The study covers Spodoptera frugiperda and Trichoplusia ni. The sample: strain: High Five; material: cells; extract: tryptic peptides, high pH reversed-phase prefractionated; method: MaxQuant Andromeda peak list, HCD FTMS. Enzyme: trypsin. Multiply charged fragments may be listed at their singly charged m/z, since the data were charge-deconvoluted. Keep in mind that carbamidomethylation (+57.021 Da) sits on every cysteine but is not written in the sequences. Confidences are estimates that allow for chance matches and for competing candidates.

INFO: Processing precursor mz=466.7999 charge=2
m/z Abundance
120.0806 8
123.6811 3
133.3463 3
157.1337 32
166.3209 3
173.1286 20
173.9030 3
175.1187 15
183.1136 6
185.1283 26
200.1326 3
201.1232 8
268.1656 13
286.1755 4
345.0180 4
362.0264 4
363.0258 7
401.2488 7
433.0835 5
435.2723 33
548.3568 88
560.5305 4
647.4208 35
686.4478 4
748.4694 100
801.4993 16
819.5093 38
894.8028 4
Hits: {"IATVLFLR": "very likely", "LATVLFIR": "long shot"}
Modifications: none; Elemental formula: C45H77N11O10; Mass error: -0.3 ppm; Share of listed intensity explained: 91%; Measured neutral mass: 931.585 Da
Explained peaks (top candidate): 120.0806 -> imm. F, 157.1337 -> a2, 173.1286 -> internal TV-CO, 175.1187 -> y1, 183.1136 -> internal TV-H2O, 185.1283 -> b2, 201.1232 -> internal TV, 268.1656 -> b3-H2O, 286.1755 -> b3, 401.2488 -> y7-H2O++, 435.2723 -> y3, 548.3568 -> y4, 647.4208 -> y5, 748.4694 -> y6, 801.4993 -> y7-H2O, 819.5093 -> y7